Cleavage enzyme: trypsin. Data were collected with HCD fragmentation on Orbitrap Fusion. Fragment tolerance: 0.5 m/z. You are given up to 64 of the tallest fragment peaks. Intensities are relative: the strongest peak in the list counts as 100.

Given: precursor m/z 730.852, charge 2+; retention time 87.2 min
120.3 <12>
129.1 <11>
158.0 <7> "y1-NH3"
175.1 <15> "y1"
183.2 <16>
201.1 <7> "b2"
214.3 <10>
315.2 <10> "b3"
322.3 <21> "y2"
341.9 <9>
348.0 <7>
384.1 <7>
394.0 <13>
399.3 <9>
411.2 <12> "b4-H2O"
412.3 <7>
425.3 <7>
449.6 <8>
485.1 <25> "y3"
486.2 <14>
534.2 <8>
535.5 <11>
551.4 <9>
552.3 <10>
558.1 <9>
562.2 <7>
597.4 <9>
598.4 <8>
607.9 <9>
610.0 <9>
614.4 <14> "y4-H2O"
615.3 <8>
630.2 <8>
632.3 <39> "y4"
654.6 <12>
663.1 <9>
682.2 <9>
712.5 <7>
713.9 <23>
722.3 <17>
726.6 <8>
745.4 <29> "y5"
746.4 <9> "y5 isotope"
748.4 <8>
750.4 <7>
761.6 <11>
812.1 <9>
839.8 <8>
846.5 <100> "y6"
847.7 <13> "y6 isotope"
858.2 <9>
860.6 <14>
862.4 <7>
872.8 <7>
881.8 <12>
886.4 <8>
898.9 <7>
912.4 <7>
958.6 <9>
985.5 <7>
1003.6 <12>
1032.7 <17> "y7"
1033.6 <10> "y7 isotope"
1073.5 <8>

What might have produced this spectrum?
EANNWTLFYFR
Assignment confidence: almost certain, 99%